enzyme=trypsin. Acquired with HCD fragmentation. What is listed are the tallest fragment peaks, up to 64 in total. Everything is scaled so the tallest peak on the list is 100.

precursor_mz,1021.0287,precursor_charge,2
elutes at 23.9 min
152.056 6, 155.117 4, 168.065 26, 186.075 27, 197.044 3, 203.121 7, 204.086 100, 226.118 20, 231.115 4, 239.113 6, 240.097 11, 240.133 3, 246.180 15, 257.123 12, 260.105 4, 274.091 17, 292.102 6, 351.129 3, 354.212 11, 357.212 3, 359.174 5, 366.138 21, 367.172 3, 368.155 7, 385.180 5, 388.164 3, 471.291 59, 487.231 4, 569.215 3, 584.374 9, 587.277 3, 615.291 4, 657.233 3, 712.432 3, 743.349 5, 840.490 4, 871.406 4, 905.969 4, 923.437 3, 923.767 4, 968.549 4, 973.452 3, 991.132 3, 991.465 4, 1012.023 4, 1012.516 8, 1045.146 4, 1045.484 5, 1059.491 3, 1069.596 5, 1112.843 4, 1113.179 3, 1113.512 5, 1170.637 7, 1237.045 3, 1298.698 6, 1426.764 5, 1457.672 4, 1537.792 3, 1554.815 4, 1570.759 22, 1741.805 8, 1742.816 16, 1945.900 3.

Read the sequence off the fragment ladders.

Since the precursor at m/z 1021.0287 has charge 2+, its neutral mass is 2040.043 Da.

y series (read from the C-terminus; start 19.018, water plus a proton):
y2 246.180: +227.162 = a gap that could be K + V
y4 471.291: +225.111 = a gap that could be P + Q
y5 584.374: +113.083 = L/I
y6 712.432: +128.058 = Q
y7 840.490: +128.058 = Q
y8 968.549: +128.059 = Q
y9 1069.596: +101.047 = T
y10 1170.637: +101.041 = T
y11 1298.698: +128.061 = Q
y12 1426.764: +128.066 = Q
y13 1554.815: +128.051 = Q
Final y -> MH+: 486.24 = an open gap

From a start of one proton (1.007), the b ions read from the N-terminal end:
b2 231.115: +230.108 = a gap that could be E + T, or M + V
b3 359.174: +128.059 = Q
b4 487.231: +128.057 = Q
b5 615.291: +128.060 = Q
b6 743.349: +128.058 = Q
b7 871.406: +128.057 = Q
b 1457.672: +586.266 = an open gap
b 1570.759: +113.087 = L/I

Result: <gap 230.108>QQQQQTTQQQL<gap 225.111><gap 227.162>, incomplete where a mass is shown. Read L as L or I.

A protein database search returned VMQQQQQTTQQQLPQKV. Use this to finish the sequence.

- VM: calculated 230.109, observed 230.108
- PQ: calculated 225.111, observed 225.111
- KV: calculated 227.163, observed 227.162
Calculated mass 2040.042 Da; observed 2040.043 Da.

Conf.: firm
Peak annotations:
203.121 a2
231.115 b2
246.180 y2
354.212 internal-PQK
357.212 y3-NH3
359.174 b3
385.180 internal-QQQ
388.164 internal-MQQ
471.291 y4
487.231 b4
584.374 y5
615.291 b5
712.432 y6
743.349 b6
840.490 y7
871.406 b7
905.969 y15(2+)
968.549 y8
1012.023 prec-H2O(2+)
1012.516 prec-NH3(2+)
1069.596 y9
1170.637 y10
1298.698 y11
1426.764 y12
1457.672 b12
1537.792 y13-NH3
1554.815 y13
1570.759 b13